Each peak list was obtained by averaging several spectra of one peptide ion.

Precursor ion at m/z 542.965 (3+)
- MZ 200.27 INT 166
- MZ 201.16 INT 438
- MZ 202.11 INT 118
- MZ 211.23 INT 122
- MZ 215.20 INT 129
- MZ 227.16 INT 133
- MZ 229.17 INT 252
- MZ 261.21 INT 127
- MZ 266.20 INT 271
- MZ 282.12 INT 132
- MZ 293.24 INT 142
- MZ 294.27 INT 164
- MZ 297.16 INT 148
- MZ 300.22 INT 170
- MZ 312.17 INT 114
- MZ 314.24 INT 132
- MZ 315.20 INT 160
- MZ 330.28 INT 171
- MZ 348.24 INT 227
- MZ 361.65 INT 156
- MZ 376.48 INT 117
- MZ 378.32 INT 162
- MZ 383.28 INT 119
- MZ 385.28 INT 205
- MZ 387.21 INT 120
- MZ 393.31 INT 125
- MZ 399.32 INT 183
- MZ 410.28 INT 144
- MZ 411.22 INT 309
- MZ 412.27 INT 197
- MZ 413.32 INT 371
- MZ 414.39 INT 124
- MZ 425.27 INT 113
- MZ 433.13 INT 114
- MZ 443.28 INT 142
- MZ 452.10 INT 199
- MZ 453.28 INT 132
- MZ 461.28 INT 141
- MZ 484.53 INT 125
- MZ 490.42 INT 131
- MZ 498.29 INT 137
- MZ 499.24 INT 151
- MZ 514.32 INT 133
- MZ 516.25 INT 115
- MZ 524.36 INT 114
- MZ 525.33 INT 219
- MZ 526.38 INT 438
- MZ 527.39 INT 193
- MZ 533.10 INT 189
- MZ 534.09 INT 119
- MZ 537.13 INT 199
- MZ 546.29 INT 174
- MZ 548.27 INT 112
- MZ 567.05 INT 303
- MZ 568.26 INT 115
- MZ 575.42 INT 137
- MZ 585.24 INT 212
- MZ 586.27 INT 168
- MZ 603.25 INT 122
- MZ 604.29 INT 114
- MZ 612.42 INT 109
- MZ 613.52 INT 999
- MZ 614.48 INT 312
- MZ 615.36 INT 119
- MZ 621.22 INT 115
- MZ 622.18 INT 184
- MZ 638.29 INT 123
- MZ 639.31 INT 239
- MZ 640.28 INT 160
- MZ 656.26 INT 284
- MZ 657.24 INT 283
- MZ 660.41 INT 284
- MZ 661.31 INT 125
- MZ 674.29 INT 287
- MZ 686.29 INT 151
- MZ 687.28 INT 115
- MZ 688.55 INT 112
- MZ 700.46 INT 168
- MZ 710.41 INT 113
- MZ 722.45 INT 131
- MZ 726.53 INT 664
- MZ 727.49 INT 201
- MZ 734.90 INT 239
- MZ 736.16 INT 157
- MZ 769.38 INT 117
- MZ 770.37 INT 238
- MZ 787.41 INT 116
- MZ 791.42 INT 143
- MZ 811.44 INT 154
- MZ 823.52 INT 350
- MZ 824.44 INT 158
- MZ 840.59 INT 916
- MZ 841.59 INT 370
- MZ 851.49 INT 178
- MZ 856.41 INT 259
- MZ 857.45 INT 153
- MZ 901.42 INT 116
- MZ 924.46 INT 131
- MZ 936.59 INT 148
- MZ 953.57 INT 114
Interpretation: NSQGESALNLSLFL[Label:13C(6)]K
Probability: 0.99
Chemical formula: C65[13C]6H117N19O24; Matched intensity: 32%; Bonds covered: 10 of 14; Source protein: Protein YdgA (ydgA, P77804); Position in protein: 365-379; Order not fixed by the main ion series: N1-G4, L14-K15
Interpreted peaks:
ion	m/z
y5	613.52
y7	840.59
y6	726.53
y4	526.38
y3	413.32
y7 13C	841.59
y5 13C	614.48
b7	674.29
y2	266.20
b6-H2O	585.24
y6 13C	727.49
y4 13C	527.39
y3 13C	414.39
b6	603.25
b4	387.21
b8	787.41
b9	901.42
b5	516.25
y8	953.57
b3-H2O	312.17

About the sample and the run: Organism(s): Escherichia coli. MS2 fragmentation method: HCD. Low-resolution MS/MS; allow 0.5 m/z on fragment masses.